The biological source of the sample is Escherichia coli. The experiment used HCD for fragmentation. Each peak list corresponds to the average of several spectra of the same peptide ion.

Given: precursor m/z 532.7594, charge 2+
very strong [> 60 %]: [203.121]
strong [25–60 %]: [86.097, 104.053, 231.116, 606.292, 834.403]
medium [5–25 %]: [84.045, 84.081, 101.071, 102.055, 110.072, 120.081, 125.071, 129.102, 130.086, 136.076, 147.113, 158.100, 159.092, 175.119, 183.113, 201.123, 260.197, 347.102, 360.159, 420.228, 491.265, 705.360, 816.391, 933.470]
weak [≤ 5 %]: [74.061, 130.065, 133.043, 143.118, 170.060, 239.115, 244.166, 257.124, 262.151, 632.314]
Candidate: MVEVN[Deamidated]AC[Carbamidomethyl]LK
Chance of being right: 99%
Matched intensity: 74%
Cleavages seen: 8 of 8
From protein: Phosphoenolpyruvate carboxylase (ppc, P00864)
Organism: Escherichia coli
Residues the ladder does not order: none
Peak assignments:
84.05  E-H2O immonium
84.08  K-NH3 immonium
86.10  L/I immonium
102.06  E immonium
104.05  M immonium
129.10  y1-H2O
130.09  y1-NH3
133.04  C(cam) immonium
147.11  y1
203.12  a2
231.12  b2
260.20  y2
347.10  N[Deamidated]AC[Carbamidomethyl] internal
360.16  b3
420.23  y3
491.27  y4
606.29  y5
705.36  y6
816.39  y7-H2O
834.40  y7
933.47  y8